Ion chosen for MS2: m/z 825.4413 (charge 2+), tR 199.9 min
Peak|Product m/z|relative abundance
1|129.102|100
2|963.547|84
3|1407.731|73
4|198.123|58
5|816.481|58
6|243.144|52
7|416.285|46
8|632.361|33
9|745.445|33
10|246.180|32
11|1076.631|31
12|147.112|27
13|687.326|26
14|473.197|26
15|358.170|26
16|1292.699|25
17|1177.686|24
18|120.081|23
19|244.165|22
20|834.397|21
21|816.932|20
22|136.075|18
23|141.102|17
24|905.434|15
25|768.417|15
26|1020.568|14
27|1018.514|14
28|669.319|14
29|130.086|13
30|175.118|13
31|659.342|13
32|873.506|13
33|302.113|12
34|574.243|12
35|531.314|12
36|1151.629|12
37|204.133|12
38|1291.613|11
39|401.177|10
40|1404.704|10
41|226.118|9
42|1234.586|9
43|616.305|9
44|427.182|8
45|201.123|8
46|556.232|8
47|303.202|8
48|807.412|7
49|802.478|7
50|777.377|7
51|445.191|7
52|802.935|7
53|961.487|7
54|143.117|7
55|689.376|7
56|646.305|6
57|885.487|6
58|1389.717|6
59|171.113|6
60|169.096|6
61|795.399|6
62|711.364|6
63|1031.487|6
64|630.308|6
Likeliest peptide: (+57.02)-GKDDTLFALTDGIVK (medium, 70%); alternatively GK(+57.02)DDTLFALTDGIVK (very low, 15%)
Same sequence; the site is what is uncertain.
Labelled peaks (first sequence):
ion	m/z
Imm-F	120.081
y1-18	129.102
y1-17	130.086
internal-GI-28	143.117
y1	147.112
internal-GI	171.113
b2-17	226.118
b2	243.144
y2	246.180
b3	358.170
y4	416.285
internal-DDTL	445.191
b4	473.197
y5	531.314
b5-18	556.232
b5	574.243
y6	632.361
b12^2	646.305
b6-18	669.319
b6	687.326
y7	745.445
y14^2	768.417
y8	816.481
precursor-17^2	816.932
b7	834.397
b8	905.434
y9	963.547
b9	1018.514
y10	1076.631
y11	1177.686
b11	1234.586
b12	1291.613
y12	1292.699
y13-18	1389.717
b13	1404.704
y13	1407.731

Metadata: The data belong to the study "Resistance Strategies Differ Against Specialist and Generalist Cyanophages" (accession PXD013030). The sample: organism: Synechococcus; treatment: cyanophage infection. The peptides come from proteins digested with trypsin. The spectra come from Q Exactive, and fragmentation was by HCD.